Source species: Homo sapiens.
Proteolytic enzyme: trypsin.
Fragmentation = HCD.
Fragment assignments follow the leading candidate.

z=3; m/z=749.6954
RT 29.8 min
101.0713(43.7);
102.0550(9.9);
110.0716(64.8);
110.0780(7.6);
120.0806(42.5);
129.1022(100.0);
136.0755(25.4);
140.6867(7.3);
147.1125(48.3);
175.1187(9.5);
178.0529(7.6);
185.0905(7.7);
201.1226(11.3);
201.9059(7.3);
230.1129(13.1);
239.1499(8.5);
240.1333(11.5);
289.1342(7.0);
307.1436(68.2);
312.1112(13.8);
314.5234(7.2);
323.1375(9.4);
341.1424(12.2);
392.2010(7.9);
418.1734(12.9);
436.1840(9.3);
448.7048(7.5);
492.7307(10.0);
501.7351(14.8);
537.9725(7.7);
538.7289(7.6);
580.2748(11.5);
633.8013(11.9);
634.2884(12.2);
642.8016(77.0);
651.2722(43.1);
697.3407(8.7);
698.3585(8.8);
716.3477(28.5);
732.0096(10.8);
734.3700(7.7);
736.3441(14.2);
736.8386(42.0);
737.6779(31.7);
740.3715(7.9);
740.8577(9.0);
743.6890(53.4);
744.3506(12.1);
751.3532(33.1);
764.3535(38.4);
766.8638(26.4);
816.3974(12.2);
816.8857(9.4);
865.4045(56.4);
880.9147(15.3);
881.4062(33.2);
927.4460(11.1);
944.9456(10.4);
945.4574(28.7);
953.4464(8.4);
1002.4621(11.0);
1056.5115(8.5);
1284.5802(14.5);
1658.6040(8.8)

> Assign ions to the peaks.
147.1125 y1+ +K | 307.1436 y2+ +C(+57.02) | 436.1840 y3+ +E | 651.2722 y5+ +SQ | 764.3535 y6+ +I | 865.4045 y7+ +T | 1002.4621 y8+ +H | 501.7351 y8++ | 1284.5802 y11+ +PAN | 642.8016 y11++ | 766.8638 y13++ +TF | 880.9147 y15++ +EV | 816.3974 b7+ | 129.1022 y1-H2O+ | 289.1342 y2-H2O+ | 418.1734 y3-H2O+ | 492.7307 y8-H2O++ | 633.8013 y11-H2O++ | 634.2884 y11-NH3++ | 341.1424 b3-H2O+ | 697.3407 b6-H2O+ | 945.4574 b8-H2O+ | 102.0550 a1+ | 743.6890 prec-H2O+++ | 201.1226 int(VT) | 230.1129 int(TQ) | 101.0713 imm Q | 110.0716 imm H | 120.0806 imm F

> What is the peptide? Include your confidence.
ETQKEVTFPANHTISQEC(+57.02)K (99%)

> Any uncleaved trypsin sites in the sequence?
1: after K4.

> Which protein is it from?
Testis-specific serine/threonine-protein kinase 4 (TSSK4, Q6SA08), residues 250 to 268.

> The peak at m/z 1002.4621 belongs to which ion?
At m/z 1002.4621: y8+, corresponding to the last 8 residues (HTISQECK), charge 1+.

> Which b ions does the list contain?
b7.